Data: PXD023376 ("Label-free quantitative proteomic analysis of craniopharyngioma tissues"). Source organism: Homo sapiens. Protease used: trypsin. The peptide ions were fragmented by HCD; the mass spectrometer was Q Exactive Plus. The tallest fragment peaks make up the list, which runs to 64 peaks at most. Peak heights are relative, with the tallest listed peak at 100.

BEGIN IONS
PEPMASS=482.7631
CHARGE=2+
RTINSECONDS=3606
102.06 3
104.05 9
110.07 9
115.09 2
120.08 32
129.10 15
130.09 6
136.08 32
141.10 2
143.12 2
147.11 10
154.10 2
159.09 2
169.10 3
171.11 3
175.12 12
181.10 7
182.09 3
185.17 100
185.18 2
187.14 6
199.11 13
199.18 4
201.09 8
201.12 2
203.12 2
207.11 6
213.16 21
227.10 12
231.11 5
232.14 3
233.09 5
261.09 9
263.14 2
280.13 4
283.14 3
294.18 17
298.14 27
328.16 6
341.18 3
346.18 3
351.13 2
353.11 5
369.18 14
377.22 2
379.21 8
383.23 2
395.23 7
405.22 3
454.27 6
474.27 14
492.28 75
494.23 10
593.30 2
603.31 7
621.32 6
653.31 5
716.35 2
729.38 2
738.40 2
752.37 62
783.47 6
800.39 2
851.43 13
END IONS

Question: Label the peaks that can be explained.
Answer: 147.11 is y1 | 294.18 is y2 | 395.23 is y3 | 492.28 is y4 | 621.32 is y5 | 752.37 is y6 | 851.43 is y7 | 213.16 is b2 | 129.10 is y1-H2O | 130.09 is y1-NH3 | 377.22 is y3-H2O | 474.27 is y4-H2O | 603.31 is y5-H2O | 185.17 is a2 | 171.11 is internal PT-CO | 181.10 is internal PT-H2O | 199.11 is internal PT | 227.10 is internal EP | 233.09 is internal ME-CO | 261.09 is internal ME | 328.16 is internal PTF-H2O | 346.18 is internal PTF | 102.06 is imm. E | 104.05 is imm. M | 120.08 is imm. F

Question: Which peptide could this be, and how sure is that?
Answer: LVMEPTFK
Estimated probability: 99%